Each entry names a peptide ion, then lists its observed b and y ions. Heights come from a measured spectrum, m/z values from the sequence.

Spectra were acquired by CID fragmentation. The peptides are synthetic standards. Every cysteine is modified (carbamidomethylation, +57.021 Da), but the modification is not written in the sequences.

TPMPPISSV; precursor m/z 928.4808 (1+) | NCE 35
502.287	5	y5
599.340	100	y6
637.338	12	b6
724.370	9	b7
730.380	14	y7
811.402	5	b8
827.433	2	y8

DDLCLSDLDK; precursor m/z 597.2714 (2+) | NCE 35
231.061	7	b2
262.140	9	y2
344.145	23	b3
375.224	6	y3
425.702	5	y7(2+)
482.244	66	y8(2+)
490.251	29	y4
504.176	37	b4
539.758	4	y9(2+)
577.283	93	y5
617.260	37	b5
690.367	83	y6
704.292	16	b6
819.319	6	b7
850.398	100	y7
932.403	13	b8
963.482	19	y8
1047.430	15	b9

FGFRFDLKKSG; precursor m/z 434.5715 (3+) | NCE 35
205.097	3	b2
266.676	100	y5(2+)
291.166	7	y3
385.685	3	b6(2+)
397.724	1	y7(2+)
419.261	12	y4
475.775	1	y8(2+)
532.345	4	y5
549.309	18	y9(2+)
570.322	4	b9(2+)
577.819	37	y10(2+)
770.362	43	b6

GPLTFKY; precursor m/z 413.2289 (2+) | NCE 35
155.081	29	b2
182.081	43	y1
268.166	30	b3
310.176	10	y2
322.692	7	b6(2+)
336.192	13	y5(2+)
369.213	25	b4
384.718	23	y6(2+)
457.245	43	y3
516.282	15	b5
558.292	100	y4
644.377	52	b6
671.376	45	y5

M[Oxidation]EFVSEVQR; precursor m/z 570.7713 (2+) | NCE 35
175.119	3	y1
277.085	25	b2
303.178	10	y2
402.246	13	y3
424.154	54	b3
432.732	2	y7(2+)
523.222	35	b4
531.289	14	y4
610.254	4	b5
618.321	100	y5
717.389	66	y6
739.297	4	b6
838.365	5	b7
864.457	60	y7
966.424	5	b8
993.500	3	y8

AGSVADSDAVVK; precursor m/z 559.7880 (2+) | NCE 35
216.098	4	b3
246.181	17	y2
315.166	10	b4
345.250	5	y3
386.203	8	b5
416.287	4	y4
452.243	4	y9(2+)
495.759	12	y10(2+)
501.230	5	b6
524.269	5	y11(2+)
531.314	6	y5
588.262	2	b7
618.346	14	y6
703.289	3	b8
733.373	47	y7
774.326	3	b9
804.410	100	y8
873.395	19	b10
903.478	7	y9
972.463	8	b11
990.510	1	y10

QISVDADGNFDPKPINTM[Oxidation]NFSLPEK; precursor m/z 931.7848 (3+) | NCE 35
373.208	3	y3
486.292	1	y4
703.853	6	y12(2+)
729.341	2	b7
767.900	1	y13(2+)
816.427	100	y14(2+)
834.436	2	y7
856.418	1	b16(2+)
873.940	3	y15(2+)
900.406	5	b9
906.942	2	b17(2+)
947.474	2	y16(2+)
1004.496	2	y17(2+)
1033.007	15	y18(2+)
1082.519	2	y9
1090.520	11	y19(2+)
1126.039	12	y20(2+)
1162.501	6	b11
1183.552	20	y21(2+)
1196.562	2	y10
1233.086	2	y22(2+)
1259.554	2	b12
1276.602	24	y23(2+)
1406.698	3	y12
1631.846	3	y14

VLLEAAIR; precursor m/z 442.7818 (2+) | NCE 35
175.119	9	y1
213.160	33	b2
288.203	5	y2
326.244	10	b3
336.706	14	y6(2+)
359.240	7	y3
393.248	3	y7(2+)
430.277	14	y4
455.286	4	b4
526.324	4	b5
559.320	27	y5
597.361	3	b6
672.404	100	y6
710.445	3	b7
785.488	4	y7